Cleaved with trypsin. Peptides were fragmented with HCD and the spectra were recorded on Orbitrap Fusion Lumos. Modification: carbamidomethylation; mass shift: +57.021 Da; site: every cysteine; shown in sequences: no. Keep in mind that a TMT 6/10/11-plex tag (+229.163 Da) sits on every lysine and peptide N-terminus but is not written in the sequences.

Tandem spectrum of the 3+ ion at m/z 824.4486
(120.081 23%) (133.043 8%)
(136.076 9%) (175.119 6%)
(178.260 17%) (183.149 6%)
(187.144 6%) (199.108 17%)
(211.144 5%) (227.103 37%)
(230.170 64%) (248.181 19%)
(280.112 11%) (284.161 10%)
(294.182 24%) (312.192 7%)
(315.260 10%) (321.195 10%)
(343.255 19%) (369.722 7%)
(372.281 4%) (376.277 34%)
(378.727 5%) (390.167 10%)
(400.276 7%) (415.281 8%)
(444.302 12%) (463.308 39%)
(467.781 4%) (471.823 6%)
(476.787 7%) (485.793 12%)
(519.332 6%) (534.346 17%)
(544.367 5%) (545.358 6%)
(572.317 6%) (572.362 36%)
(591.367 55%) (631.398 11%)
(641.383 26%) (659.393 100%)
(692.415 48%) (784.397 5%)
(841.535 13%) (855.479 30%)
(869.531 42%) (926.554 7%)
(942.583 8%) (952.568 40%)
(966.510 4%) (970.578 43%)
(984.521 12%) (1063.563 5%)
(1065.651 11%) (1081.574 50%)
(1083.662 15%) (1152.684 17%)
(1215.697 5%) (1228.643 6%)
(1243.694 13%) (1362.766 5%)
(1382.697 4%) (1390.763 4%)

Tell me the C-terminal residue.
Lysine (K).

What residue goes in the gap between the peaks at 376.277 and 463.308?
The difference is 87.031, which corresponds to serine (S), residue mass 87.032.

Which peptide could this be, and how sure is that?
ITQSPLTICFPEYTGASK
Probability: 99%

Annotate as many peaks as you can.
- 120.081: imm F
- 133.043: imm C(cam)
- 136.076: imm Y
- 183.149: internal PL-CO
- 199.108: internal PE-CO
- 211.144: internal PL
- 227.103: internal PE
- 230.170: intact tag
- 294.182: internal PLT-H2O
- 312.192: internal PLT
- 315.260: a1
- 343.255: b1
- 376.277: y1
- 390.167: internal PEY
- 444.302: b2
- 463.308: y2
- 534.346: y3
- 544.367: a3
- 572.362: b3
- 591.367: y4
- 631.398: a4
- 641.383: b4-H2O
- 659.393: b4
- 692.415: y5
- 841.535: a6
- 855.479: y6
- 869.531: b6
- 942.583: a7
- 952.568: b7-H2O
- 966.510: y7-H2O
- 970.578: b7
- 984.521: y7
- 1063.563: y8-H2O
- 1065.651: b8-H2O
- 1081.574: y8
- 1083.662: b8
- 1215.697: a9
- 1228.643: y9
- 1243.694: b9
- 1362.766: a10
- 1390.763: b10

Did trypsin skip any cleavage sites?
Missed sites: 0.

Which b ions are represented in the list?
b1, b2, b3, b4, b6, b7, b8, b9 and b10.

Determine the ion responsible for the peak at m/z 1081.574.
Identity of m/z 1081.574: y8 - the last 8 residues (PEYTGASK), charge 1+.

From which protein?
Guanine nucleotide-binding protein G(i) subunit alpha-2 (GNAI2, Q3HR13), residues 279 to 296 (not unique: other genes encoding it, 2).